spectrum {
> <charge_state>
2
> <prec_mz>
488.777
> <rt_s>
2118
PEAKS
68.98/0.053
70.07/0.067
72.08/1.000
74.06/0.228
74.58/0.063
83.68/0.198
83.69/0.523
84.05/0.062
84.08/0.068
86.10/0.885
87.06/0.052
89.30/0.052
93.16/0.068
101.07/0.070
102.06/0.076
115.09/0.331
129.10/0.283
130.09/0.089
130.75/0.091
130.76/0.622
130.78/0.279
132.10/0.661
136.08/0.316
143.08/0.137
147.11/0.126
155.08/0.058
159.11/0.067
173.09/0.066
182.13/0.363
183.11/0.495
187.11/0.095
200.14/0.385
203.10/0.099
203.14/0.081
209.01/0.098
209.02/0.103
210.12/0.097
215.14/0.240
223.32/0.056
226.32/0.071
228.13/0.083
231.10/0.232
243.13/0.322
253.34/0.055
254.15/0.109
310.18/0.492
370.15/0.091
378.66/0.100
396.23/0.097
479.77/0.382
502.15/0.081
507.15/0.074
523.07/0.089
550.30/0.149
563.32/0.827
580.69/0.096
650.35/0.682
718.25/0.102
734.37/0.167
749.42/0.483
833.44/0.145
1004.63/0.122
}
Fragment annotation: 70.07 = imm P, 72.08 = imm V, 84.05 = imm Q-NH3, 84.08 = imm K-NH3, 101.07 = a1, 129.10 = y1-H2O, 130.09 = y1-NH3, 136.08 = imm Y, 147.11 = y1, 200.14 = a2, 210.12 = b2-H2O, 228.13 = b2, 254.15 = int(PGV), 310.18 = y2, 396.23 = b4-H2O, 479.77 = precursor-H2O(2+), 550.30 = b6-H2O, 563.32 = y5, 650.35 = y6, 749.42 = y7
Likeliest peptide: QVVSPGVYK
Assignment confidence: very high, 99%
Alternatives: none found
Calculated monoisotopic mass: 975.5389 Da
Explained intensity: 43%
Source protein: Ciliary microtubule associated protein 1B (CIMAP1B, A8MYP8)
Species: Homo sapiens
Precursor neutral mass: 975.539 Da
Order not fixed by the main ion series: Q1-V2, P5-V7

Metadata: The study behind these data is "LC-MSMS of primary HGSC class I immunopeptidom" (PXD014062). Taxonomy: Homo sapiens. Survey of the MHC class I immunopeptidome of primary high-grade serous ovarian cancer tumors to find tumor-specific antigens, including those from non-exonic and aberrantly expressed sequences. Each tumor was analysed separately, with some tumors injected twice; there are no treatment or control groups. Tumor homogenized in CHAPS lysis buffer; MHC class I peptides immunoprecipitated with W6/32 antibody beads, dried; nano-LC C18 56-min gradient on Q Exactive HF, data-dependent top-20 MS/MS. Recorded for this sample: material: ovarian tumor tissue; clinical group: high-grade serous ovarian carcinoma; extract: MHC class I immunoprecipitated peptides (W6/32). Digestion protocol: none (no protease). Mass spectrometer used: Q Exactive HF.